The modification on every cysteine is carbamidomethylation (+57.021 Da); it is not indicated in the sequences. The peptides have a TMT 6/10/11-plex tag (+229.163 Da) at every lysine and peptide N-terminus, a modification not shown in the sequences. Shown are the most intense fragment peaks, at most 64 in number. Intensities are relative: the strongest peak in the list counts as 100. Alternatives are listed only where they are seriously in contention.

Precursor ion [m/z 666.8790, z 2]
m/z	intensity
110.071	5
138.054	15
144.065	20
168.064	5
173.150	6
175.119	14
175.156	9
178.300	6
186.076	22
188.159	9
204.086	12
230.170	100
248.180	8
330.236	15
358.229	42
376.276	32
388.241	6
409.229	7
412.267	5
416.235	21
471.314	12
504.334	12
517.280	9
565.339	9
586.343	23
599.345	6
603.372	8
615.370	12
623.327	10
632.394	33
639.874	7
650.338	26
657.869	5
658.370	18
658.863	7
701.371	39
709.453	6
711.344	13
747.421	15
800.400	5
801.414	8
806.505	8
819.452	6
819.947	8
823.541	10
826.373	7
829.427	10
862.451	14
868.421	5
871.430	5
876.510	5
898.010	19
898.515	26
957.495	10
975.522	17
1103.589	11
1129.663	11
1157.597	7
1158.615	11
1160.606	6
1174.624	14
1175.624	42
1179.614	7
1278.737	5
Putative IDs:
1) QIDDQQK [0.99]
Formula: C51[13C]8H99N13[15N]2O19
Calculated mass: 1331.7451 Da
Share of listed intensity explained: 42%
From protein: Serine/threonine-protein kinase tousled-like 1 (Tlk1, Q8C0V0)
Protein's organism: Mus musculus
Explained peaks: {"230.170": "intact tag", "358.229": "b1", "701.371": "b4", "632.394": "y3", "376.276": "y1", "586.343": "b3", "658.370": "prec-NH3++", "747.421": "y4", "330.236": "a1", "862.451": "y5", "504.334": "y2", "615.370": "y3-NH3", "471.314": "b2", "829.427": "b5", "657.869": "prec-H2O++"}

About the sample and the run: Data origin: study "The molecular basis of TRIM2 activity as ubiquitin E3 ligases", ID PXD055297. Species listed for the study: Homo sapiens and Mus musculus. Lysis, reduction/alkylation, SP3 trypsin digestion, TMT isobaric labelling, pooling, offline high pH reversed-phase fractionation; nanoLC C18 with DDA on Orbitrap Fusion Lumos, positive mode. Sample conditions: method: TMT isobaric labelling, high pH reversed-phase fractionation, nanoLC-MS/MS DDA; fraction: fraction 7. The digestion used trypsin. Fragmentation | HCD.